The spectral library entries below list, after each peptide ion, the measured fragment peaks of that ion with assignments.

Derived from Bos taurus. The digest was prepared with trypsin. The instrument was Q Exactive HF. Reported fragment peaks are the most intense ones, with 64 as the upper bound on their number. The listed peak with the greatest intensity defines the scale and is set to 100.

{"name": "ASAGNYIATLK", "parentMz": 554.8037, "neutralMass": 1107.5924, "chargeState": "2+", "peak_mz": [83.061, 84.045, 84.081, 86.061, 86.097, 87.056, 101.071, 103.006, 113.071, 116.071, 120.081, 129.066, 129.102, 130.086, 131.082, 136.076, 141.066, 147.113, 159.077, 167.082, 171.114, 175.119, 211.072, 212.103, 212.960, 212.980, 216.097, 226.080, 242.152, 243.109, 244.093, 250.119, 260.197, 261.681, 287.135, 335.134, 356.156, 361.244, 366.141, 378.175, 384.150, 406.176, 409.220, 414.271, 432.282, 474.237, 502.220, 522.306, 536.242, 537.236, 545.276, 545.363, 624.262, 625.273, 673.328, 708.431, 750.404, 764.399, 805.455, 822.475, 862.466, 866.389, 879.491, 950.531], "intensity": [14, 5, 13, 7, 61, 11, 10, 5, 16, 7, 6, 17, 21, 10, 92, 10, 32, 41, 100, 17, 4, 6, 7, 41, 10, 5, 9, 6, 7, 15, 7, 4, 18, 5, 5, 5, 5, 39, 8, 7, 14, 6, 7, 6, 56, 6, 7, 9, 8, 9, 7, 48, 6, 6, 5, 37, 6, 4, 6, 21, 11, 7, 66, 38], "ann": ["", "", "immonium K-NH3", "", "immonium L/I", "immonium N", "internal AG-CO", "", "", "", "", "internal AG", "y1-H2O", "y1-NH3", "a2", "immonium Y", "b2-H2O", "y1", "b2", "", "", "", "", "b3-H2O", "", "", "internal SAG", "", "", "internal AGN", "", "", "y2", "", "b4", "internal GNY", "", "y3", "", "", "b5-NH3", "", "", "y4-H2O", "y4", "", "", "", "", "", "", "y5", "", "", "", "y6", "", "", "", "y7", "y8-NH3", "", "y8", "y9"]}
Reliability: confident, 99%

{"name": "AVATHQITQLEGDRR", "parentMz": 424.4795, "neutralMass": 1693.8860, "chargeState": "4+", "peak_mz": [120.081, 129.102, 143.118, 147.113, 149.217, 156.686, 159.077, 166.114, 171.113, 175.120, 183.056, 187.072, 197.129, 212.960, 234.532, 239.114, 252.138, 262.139, 266.125, 274.131, 292.139, 318.814, 323.192, 331.220, 333.177, 334.140, 358.679, 391.754, 439.895, 451.572, 465.915, 480.245, 482.578, 485.257, 485.587, 487.238, 487.753, 489.247, 494.438, 497.263, 499.320, 502.926, 503.262, 507.256, 508.935, 541.955, 544.296, 563.281, 599.310, 599.815, 608.322, 666.303, 676.854, 677.365], "intensity": [54, 15, 80, 14, 6, 5, 11, 33, 21, 19, 11, 9, 10, 17, 6, 7, 7, 11, 11, 7, 9, 7, 7, 8, 9, 12, 6, 12, 13, 100, 7, 33, 8, 12, 15, 7, 7, 19, 6, 7, 10, 8, 11, 30, 22, 8, 28, 26, 9, 10, 53, 43, 19, 12], "ann": ["", "", "a2", "", "", "", "internal EG-CO", "y2 2+", "b2", "y1", "", "internal EG", "", "", "", "internal TH", "y4 2+", "", "internal HQ", "", "", "", "", "y2", "", "", "", "", "", "y11 3+", "", "", "", "y12 3+", "y12 3+ isotope", "", "y8 2+", "", "", "", "", "", "y4", "", "y13 3+", "y14 3+", "y9 2+", "", "y10-H2O 2+", "y10-NH3 2+", "b6", "", "y11 2+", ""]}
Reliability: confident, 99%

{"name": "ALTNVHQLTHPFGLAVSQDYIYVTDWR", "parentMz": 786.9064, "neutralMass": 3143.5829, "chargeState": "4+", "peak_mz": [216.098, 227.066, 227.175, 235.144, 243.135, 244.094, 249.159, 251.102, 263.140, 277.155, 303.562, 314.099, 325.189, 331.125, 361.198, 476.226, 499.288, 577.273, 615.851, 616.347, 636.344, 666.347, 676.341, 680.360, 691.318, 708.871, 751.412, 751.918, 764.406, 765.414, 800.934, 836.972, 839.403, 850.467, 884.979, 885.492, 893.980, 894.490, 905.496, 906.508, 907.510, 915.458, 923.461, 924.457, 936.490, 949.011, 952.491, 958.504, 978.530, 1007.016, 1015.526, 1083.062, 1083.550, 1087.591, 1088.568, 1089.541, 1097.071, 1098.052, 1115.582, 1153.594, 1230.635, 1231.696, 1360.718, 1532.745], "intensity": [11, 4, 5, 9, 7, 7, 9, 5, 4, 7, 4, 11, 5, 20, 77, 9, 4, 31, 4, 7, 8, 4, 47, 4, 3, 6, 4, 6, 6, 21, 51, 6, 100, 43, 9, 11, 6, 10, 6, 8, 9, 8, 4, 5, 4, 4, 29, 5, 4, 7, 68, 7, 10, 3, 6, 4, 16, 16, 19, 5, 7, 12, 3, 4], "ann": ["internal TN", "", "", "internal YV-CO", "", "internal QD", "internal YI-CO", "", "internal YV", "internal YI", "", "", "", "internal SQD", "y2", "y3", "b5", "y4", "", "", "b6", "", "y5", "b12 2+", "", "b13 2+", "", "", "b7", "b14 2+", "b15 2+", "", "y6", "b16 2+", "b17-H2O 2+", "", "b17 2+", "b17 2+ isotope", "", "", "", "", "", "", "", "b18-H2O 2+", "y7", "", "b9", "b19-NH3 2+", "b19 2+", "", "", "", "", "", "", "", "", "b21 2+", "", "", "", ""]}
Reliability: confident, 99%

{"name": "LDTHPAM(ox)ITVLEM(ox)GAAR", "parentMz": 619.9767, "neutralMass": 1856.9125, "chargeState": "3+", "peak_mz": [129.102, 130.085, 136.076, 147.113, 168.714, 173.128, 175.119, 175.797, 200.103, 201.123, 203.102, 215.138, 243.133, 246.156, 299.138, 303.562, 370.687, 374.215, 390.209, 391.211, 442.201, 457.255, 489.738, 498.745, 521.248, 527.287, 557.702, 586.294, 602.303, 621.833, 650.295, 699.380, 701.142, 763.375, 782.351, 798.445, 862.445, 952.491, 978.468, 996.482, 1095.551, 1154.493, 1208.620, 1216.743], "intensity": [51, 20, 71, 41, 20, 41, 82, 16, 27, 32, 34, 26, 21, 23, 22, 27, 19, 38, 53, 75, 19, 29, 52, 25, 53, 80, 20, 53, 29, 20, 100, 85, 20, 90, 58, 46, 50, 22, 32, 20, 31, 20, 19, 22], "ann": ["", "", "", "", "", "", "y1", "", "internal GAA", "a2", "", "internal IT", "internal LE", "y2", "", "", "", "y4", "", "", "", "y5-CH4SO", "b9-H2O 2+", "b9 2+", "y5", "", "", "y6-CH4SO", "", "", "y6", "y7-CH4SO", "", "y7", "b7", "y8-CH4SO", "y8", "", "b9-H2O", "b9", "b10", "", "", ""]}
Reliability: confident, 99%

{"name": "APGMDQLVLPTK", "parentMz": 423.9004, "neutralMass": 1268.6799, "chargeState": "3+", "peak_mz": [101.071, 129.102, 130.086, 141.102, 147.113, 155.082, 169.097, 171.113, 173.110, 183.149, 185.164, 199.108, 211.144, 212.968, 213.160, 217.119, 226.081, 226.118, 229.652, 230.150, 240.135, 244.093, 248.160, 258.146, 281.159, 286.122, 290.133, 312.192, 325.651, 327.203, 329.163, 330.202, 345.213, 355.142, 357.161, 378.177, 400.161, 401.149, 418.175, 440.285, 454.174, 458.297, 472.185, 489.213, 511.194, 524.245, 529.206, 555.222, 557.365, 572.248, 582.231, 583.222, 600.243, 625.267, 642.291, 668.310, 670.450, 685.333, 695.318, 696.301, 713.327, 767.368, 795.374, 812.392], "intensity": [4, 9, 6, 5, 18, 4, 4, 5, 6, 3, 10, 12, 5, 3, 7, 3, 2, 3, 3, 5, 2, 3, 17, 2, 2, 7, 2, 3, 5, 9, 4, 2, 100, 3, 5, 3, 2, 22, 4, 4, 5, 46, 12, 17, 3, 2, 5, 2, 29, 2, 4, 4, 29, 2, 2, 2, 5, 6, 2, 4, 15, 2, 3, 3], "ann": ["immonium Q", "y1-H2O", "y1-NH3", "a2", "y1", "internal PG", "b2", "internal PT-CO", "y3 2+", "internal LP-CO", "internal LV-CO", "internal PT", "internal LP", "", "internal LV", "", "", "b3", "y4 2+", "y2-H2O", "", "internal DQ", "y2", "", "", "internal PGM", "", "internal LPT", "", "y3-H2O", "a4", "", "y3", "", "b4", "", "", "internal PGMD", "", "y4-H2O", "b5-H2O", "y4", "b5", "", "", "", "internal PGMDQ", "", "y5", "a6", "b6-H2O", "b6-NH3", "b6", "", "internal PGMDQL", "", "y6", "a7", "b7-H2O", "b7-NH3", "b7", "", "b8-NH3", "b8"]}
Reliability: confident, 99%